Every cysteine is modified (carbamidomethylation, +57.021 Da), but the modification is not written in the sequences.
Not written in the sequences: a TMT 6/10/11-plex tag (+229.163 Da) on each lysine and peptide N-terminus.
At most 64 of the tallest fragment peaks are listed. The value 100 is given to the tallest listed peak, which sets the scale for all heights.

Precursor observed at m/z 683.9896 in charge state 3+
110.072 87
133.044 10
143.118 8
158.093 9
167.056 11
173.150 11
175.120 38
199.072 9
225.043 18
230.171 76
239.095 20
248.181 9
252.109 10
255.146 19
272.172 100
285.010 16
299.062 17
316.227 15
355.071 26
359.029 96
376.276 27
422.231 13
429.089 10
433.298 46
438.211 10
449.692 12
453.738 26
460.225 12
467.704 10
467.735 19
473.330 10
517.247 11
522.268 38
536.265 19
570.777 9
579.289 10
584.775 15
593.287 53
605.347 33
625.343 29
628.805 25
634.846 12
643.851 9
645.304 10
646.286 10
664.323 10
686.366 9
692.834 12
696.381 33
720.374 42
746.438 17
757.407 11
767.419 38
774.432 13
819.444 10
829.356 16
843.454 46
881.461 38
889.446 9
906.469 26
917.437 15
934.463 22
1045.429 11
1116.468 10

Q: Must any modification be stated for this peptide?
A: Yes, this peptide carries phosphorylation on S14.

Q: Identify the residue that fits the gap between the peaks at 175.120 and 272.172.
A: Observed 97.052, residue mass 97.053, matched to proline (P).

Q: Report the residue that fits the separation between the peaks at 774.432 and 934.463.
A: The gap equals 160.031 and corresponds to cysteine (C) with carbamidomethylation, which has a residue mass of 160.031.

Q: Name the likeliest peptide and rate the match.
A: RETSACHNAAGLNS(+79.97)PR, probability 99%

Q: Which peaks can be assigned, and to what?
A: 175.120 is y1, 272.172 is y2, 774.432 is b5, 934.463 is b6, 467.735 is b6^2+, 536.265 is b7^2+, 593.287 is b8^2+, 628.805 is b9^2+, 664.323 is b10^2+, 692.834 is b11^2+, 158.093 is y1-NH3, 255.146 is y2-NH3, 625.343 is y6-H3PO4, 696.381 is y7-H3PO4, 767.419 is y8-H3PO4, 881.461 is y9-H3PO4, 686.366 is b4-NH3, 757.407 is b5-NH3, 917.437 is b6-NH3, 584.775 is b8-NH3^2+, 746.438 is a5, 906.469 is a6, 252.109 is int HN, 110.072 is Imm-H, 133.044 is Imm-C(cam), 230.171 is whole tag

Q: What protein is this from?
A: A-kinase anchor protein SPHKAP (Sphkap, Q6NSW3), residues 1390 to 1405.

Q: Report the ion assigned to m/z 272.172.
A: You are looking at y2 at m/z 272.172, which corresponds to the last 2 residues (PR), charge 1+.